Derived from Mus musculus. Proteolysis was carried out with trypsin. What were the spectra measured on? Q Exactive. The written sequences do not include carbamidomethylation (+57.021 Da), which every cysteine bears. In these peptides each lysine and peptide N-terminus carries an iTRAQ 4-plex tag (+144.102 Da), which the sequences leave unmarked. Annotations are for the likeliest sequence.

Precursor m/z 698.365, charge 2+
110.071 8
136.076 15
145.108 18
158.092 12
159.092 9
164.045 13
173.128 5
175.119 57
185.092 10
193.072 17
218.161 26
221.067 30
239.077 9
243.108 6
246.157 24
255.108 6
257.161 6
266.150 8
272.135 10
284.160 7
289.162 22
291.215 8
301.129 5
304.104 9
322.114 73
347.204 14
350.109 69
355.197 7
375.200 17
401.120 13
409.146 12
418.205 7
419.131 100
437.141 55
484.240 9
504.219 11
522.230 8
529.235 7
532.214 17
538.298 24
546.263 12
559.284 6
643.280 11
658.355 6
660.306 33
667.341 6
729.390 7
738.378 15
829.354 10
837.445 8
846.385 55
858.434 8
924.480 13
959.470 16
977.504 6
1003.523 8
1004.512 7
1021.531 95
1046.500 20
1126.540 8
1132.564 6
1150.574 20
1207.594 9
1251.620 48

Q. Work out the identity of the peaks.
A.
y1 +R	175.119
y4 +YTV	538.298
y5 +E	667.341
y6 +A	738.378
y7 +V	837.445
y8 +S	924.480
y9 +P	1021.531
y10 +E	1150.574
b1 +T	246.157
b2 +E	375.200
b4 +PS	559.284
b5 +V	658.355
b6 +A	729.390
b7 +E	858.434
y1-NH3	158.092
y2-NH3	257.161
y9-H2O	1003.523
y9-NH3	1004.512
y10-H2O	1132.564
a1	218.161
a2	347.204
internal-PSV-H2O	266.150
internal-PSV	284.160
internal-PSVA	355.197
internal-PSVAE	484.240
Y immonium	136.076
tag ion	145.108

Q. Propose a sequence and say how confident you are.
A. {"TEPSVAEYTVR": "99%"}

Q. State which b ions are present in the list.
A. b1, b2, b4, b5, b6 and b7.

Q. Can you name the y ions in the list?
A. y1, y4, y5, y6, y7, y8, y9 and y10.